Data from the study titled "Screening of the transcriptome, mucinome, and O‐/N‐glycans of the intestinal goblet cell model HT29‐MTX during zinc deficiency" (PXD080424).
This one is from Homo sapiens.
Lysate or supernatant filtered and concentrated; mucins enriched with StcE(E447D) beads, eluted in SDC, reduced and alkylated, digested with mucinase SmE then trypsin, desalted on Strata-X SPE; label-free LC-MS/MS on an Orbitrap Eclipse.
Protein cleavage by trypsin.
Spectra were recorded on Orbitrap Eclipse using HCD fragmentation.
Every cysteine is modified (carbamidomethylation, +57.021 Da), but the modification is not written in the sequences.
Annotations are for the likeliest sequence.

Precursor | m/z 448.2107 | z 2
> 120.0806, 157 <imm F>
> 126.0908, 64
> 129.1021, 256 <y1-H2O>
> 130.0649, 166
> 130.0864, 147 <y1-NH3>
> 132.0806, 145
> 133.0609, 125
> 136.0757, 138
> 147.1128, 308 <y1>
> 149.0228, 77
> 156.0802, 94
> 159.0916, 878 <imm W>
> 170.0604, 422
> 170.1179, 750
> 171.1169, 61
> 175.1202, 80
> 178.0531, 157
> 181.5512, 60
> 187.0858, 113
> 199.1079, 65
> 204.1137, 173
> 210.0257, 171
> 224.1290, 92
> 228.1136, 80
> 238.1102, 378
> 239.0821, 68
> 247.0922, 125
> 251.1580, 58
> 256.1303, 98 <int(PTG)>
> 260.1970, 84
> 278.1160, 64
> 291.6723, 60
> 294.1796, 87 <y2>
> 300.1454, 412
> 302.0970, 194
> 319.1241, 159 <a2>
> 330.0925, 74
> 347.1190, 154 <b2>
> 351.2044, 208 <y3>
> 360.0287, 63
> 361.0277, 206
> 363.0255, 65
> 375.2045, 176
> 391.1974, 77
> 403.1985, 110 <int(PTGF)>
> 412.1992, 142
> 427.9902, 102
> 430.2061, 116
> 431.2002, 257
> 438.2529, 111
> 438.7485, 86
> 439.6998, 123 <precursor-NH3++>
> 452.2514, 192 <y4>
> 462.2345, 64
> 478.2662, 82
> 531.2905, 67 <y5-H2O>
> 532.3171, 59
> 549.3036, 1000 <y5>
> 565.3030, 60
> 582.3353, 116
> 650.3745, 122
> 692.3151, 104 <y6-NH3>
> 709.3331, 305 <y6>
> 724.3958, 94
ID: WCPTGFK, probability 0.99
Calculated monoisotopic mass: 894.4058 Da
Mass error: +1.2 ppm
Explained intensity: 40%
Bond coverage: 6 of 6
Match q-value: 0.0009
Cleavage: one end was not made by the enzyme
Order taken from the database: none